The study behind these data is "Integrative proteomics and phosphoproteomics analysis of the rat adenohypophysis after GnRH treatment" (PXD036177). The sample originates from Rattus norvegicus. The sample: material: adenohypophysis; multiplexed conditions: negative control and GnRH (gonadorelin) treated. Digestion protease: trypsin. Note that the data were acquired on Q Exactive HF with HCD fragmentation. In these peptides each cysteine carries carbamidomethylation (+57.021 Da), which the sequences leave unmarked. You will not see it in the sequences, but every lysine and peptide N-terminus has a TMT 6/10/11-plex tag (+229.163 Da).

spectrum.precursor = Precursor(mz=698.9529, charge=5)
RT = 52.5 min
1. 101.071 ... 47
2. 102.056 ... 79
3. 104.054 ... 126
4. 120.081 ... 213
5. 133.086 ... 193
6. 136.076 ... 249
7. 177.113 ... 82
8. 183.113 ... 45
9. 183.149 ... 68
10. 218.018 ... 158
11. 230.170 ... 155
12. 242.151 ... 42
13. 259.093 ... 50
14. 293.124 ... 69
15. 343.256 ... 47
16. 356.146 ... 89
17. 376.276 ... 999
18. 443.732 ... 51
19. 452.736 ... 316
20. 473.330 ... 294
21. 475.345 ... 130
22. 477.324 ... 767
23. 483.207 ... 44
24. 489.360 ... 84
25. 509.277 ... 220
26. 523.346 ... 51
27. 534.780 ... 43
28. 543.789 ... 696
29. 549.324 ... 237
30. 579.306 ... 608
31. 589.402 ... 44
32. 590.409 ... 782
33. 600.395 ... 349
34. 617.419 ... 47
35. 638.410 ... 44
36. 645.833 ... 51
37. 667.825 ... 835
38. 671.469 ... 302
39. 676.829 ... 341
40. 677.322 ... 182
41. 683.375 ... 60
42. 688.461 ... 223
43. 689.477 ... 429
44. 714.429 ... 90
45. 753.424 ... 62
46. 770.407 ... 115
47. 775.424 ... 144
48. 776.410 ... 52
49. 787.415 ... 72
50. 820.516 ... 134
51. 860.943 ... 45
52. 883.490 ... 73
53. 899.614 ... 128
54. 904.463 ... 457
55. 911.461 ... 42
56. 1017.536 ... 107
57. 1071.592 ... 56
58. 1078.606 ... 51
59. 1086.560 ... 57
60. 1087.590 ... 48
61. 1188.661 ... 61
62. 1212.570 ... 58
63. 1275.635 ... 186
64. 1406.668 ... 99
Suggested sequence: DVQNTFYDIVAEFGPM(+15.99)EHTQAVDYVK (low)
Observed mass: 3489.728 Da
Explained peaks: 101.071: imm(Q); 102.056: imm(E); 104.054: imm(M); 120.081: imm(F); 136.076: imm(Y); 230.170: tag ion; 376.276: y1; 475.345: y2; 638.410: y3; 753.424: y4; 787.415: b5; 1212.570: b8